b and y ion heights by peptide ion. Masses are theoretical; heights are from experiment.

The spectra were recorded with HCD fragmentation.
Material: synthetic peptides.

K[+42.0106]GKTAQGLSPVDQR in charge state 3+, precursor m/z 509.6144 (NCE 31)
175.119 30 y1
228.134 20 b2
303.178 609 y2
307.666 529 y5²⁺
328.690 20 b6²⁺
351.182 150 y6²⁺
356.229 30 b3
357.201 80 b7²⁺
413.743 50 b8²⁺
418.204 160 y3
457.259 110 b9²⁺
505.785 10 b10²⁺
517.273 200 y4
528.314 60 b5
614.326 999 y5
656.373 110 b6
701.358 689 y6
713.394 420 b7
814.442 30 y7
826.478 110 b8
871.463 110 y8
913.510 70 b9

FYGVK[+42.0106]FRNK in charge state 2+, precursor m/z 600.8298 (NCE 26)
147.113 30 y1
261.156 50 y2
311.139 260 b2
367.719 30 y5²⁺
368.160 260 b3
417.257 130 y3
445.764 729 y7²⁺
467.229 50 b4
527.296 579 y8²⁺
564.325 250 y4
637.334 50 b5
734.431 440 y5
784.403 10 b6
833.499 90 y6
890.521 999 y7
940.504 40 b7
1053.584 70 y8
1054.547 50 b8

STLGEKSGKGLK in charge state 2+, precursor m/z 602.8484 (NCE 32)
147.113 313 y1
189.087 372 b2
260.197 59 y2
302.171 39 b3
317.218 215 y3
359.193 78 b4
359.235 20 y7²⁺
423.756 20 y8²⁺
452.267 274 y9²⁺
473.254 39 b10²⁺
488.235 59 b5
502.335 137 y5
508.809 764 y10²⁺
529.796 59 b11²⁺
559.332 255 y11²⁺
589.367 431 y6
616.330 39 b6
703.362 78 b7
717.462 392 y7
760.384 39 b8
846.504 176 y8
888.479 118 b9
903.526 999 y9
945.500 78 b10
1016.610 353 y10
1058.584 215 b11

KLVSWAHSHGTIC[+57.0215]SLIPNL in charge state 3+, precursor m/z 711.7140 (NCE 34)
132.102 110 y1
242.186 50 b2
246.145 230 y2
341.255 60 b3
343.198 999 y3
428.287 20 b4
456.282 10 y4
552.291 20 b10²⁺
602.815 90 b11²⁺
614.366 40 b5
659.357 110 b12²⁺
739.372 110 b13²⁺
760.388 30 y14²⁺
782.888 150 b14²⁺
816.428 60 y7
839.430 160 b15²⁺
895.972 40 b16²⁺
946.478 20 y17²⁺
1046.553 20 b9

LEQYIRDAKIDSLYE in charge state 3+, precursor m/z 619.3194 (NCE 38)
148.060 999 y1
243.134 430 b2
311.124 559 y2
371.193 240 b3
534.256 60 b4
559.304 50 b9²⁺
615.846 70 b10²⁺
647.340 20 b5
673.359 60 b11²⁺
716.875 50 b12²⁺
773.417 10 b13²⁺
803.441 40 b6
918.468 130 b7
989.505 120 b8
1117.600 110 b9
1230.684 20 b10
1345.711 40 b11
1432.743 30 b12

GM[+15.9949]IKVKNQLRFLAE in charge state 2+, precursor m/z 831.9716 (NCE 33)
148.060 50 y1
205.064 589 b2
219.098 50 y2
318.148 170 b3
446.243 50 b4
545.312 170 b5
559.819 40 y9²⁺
592.850 70 b10²⁺
609.354 50 y10²⁺
635.351 130 y5
666.384 30 b11²⁺
673.407 330 b6
722.927 130 b12²⁺
729.943 170 y12²⁺
748.435 150 y6
758.445 150 b13²⁺
876.494 140 y7
990.537 599 y8
1118.632 999 y9
1217.700 779 y10
1345.795 260 y11
1458.879 50 y12

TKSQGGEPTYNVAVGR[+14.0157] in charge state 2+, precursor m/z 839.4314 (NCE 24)
230.150 190 b2
246.156 80 y2
317.182 40 b3
345.224 50 y3
416.262 50 y4
445.241 60 b4
629.373 50 y6
681.344 50 y13²⁺
688.326 519 b7
724.860 310 y14²⁺
990.537 999 y9
1176.601 170 y11
1233.622 280 y12
1361.681 60 y13
1432.707 60 b14
1448.713 240 y14

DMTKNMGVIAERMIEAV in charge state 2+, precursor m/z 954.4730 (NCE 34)
118.086 73 y1
189.123 97 y2
247.075 451 b2
318.166 37 y3
348.122 366 b3
476.217 122 b4
590.260 548 b5
673.831 61 b12²⁺
718.392 268 y6
721.301 195 b6
780.915 256 y14²⁺
795.894 146 b14²⁺
831.439 122 y15²⁺
847.434 231 y7
860.415 195 b15²⁺
877.391 73 b8
895.934 134 b16²⁺
896.960 219 y16²⁺
918.471 719 y8
1031.555 767 y9
1130.624 195 y10
1187.645 999 y11
1318.686 500 y12
1432.729 439 y13

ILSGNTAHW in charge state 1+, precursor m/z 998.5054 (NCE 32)
205.097 50 y1
342.156 999 y2
413.193 270 y3
514.241 90 y4
628.284 40 y5
657.357 90 b7
685.305 70 y6
772.337 160 y7
794.416 370 b8
885.421 60 y8

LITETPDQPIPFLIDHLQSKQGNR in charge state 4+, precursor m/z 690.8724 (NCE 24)
227.175 140 b2
328.223 30 b3
457.266 30 b4
534.289 10 y9²⁺
551.634 200 y14³⁺
558.313 80 b5
621.679 30 y16³⁺
648.344 20 y11²⁺
704.886 20 y12²⁺
735.059 320 y19³⁺
763.083 20 b20³⁺
768.741 140 y20³⁺
770.393 10 b7
778.421 20 y13²⁺
826.947 999 y14²⁺
845.438 100 y22³⁺
883.489 20 y15²⁺
898.452 160 b8
932.015 130 y16²⁺
1067.570 10 y9
1102.085 40 y19²⁺
1108.589 10 b10

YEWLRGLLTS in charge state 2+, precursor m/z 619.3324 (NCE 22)
106.050 50 y1
207.098 709 y2
293.113 450 b2
320.182 140 y3
459.745 70 b7²⁺
473.279 140 y8²⁺
479.193 120 b3
490.287 30 y5
516.287 250 b8²⁺
537.801 20 y9²⁺
566.811 609 b9²⁺
592.277 30 b4
646.388 140 y6
748.378 130 b5
759.472 180 y7
805.399 20 b6
918.483 410 b7
945.552 699 y8
1031.567 999 b8
1074.594 60 y9
1132.615 60 b9